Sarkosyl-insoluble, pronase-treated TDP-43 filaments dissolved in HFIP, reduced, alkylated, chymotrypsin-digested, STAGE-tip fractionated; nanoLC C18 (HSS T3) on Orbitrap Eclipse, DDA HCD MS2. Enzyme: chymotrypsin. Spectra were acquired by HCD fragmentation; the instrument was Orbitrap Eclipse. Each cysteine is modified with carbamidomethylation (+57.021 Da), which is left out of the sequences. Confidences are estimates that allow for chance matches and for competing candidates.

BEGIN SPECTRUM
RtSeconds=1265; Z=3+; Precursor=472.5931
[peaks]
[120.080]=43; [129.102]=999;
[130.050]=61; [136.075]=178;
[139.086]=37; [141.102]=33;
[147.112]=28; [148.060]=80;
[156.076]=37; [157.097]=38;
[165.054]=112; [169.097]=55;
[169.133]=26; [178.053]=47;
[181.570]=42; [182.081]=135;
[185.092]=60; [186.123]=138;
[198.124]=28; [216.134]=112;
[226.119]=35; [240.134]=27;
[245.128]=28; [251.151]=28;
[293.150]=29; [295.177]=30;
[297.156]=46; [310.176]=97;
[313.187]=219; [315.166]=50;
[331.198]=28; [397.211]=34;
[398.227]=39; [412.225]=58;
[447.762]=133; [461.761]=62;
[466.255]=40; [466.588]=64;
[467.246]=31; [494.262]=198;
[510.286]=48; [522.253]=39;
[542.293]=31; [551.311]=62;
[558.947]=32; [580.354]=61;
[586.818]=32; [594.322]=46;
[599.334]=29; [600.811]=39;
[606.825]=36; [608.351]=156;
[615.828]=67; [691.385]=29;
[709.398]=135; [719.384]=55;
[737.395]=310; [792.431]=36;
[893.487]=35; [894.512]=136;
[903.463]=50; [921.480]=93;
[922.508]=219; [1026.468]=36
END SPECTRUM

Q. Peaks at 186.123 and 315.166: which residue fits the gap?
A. The residue matching the gap of 129.043 is glutamate (E), residue mass 129.043.

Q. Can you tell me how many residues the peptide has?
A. The peptide is 13 residues long.

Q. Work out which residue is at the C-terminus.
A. Tyrosine (Y)

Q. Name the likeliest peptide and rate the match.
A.
* GKEGPRTPVPSKY (0.99)

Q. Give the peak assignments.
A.
- Y immonium, 136.075
- b2-NH3, 169.097
- y1, 182.081
- b2, 186.123
- b5-H2O(2+), 226.119
- y2-NH3, 293.150
- int PSK-H2O, 295.177
- b3-H2O, 297.156
- y2, 310.176
- int PSK, 313.187
- b3, 315.166
- y3, 397.211
- b8(2+), 412.225
- b9(2+), 461.761
- precursor-H2O(3+), 466.588
- y4, 494.262
- b10(2+), 510.286
- y10(2+), 551.311
- y11-H2O(2+), 606.825
- y11(2+), 615.828
- a9, 894.512
- b9, 922.508

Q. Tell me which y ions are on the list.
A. y1, y2, y3, y4, y10 and y11.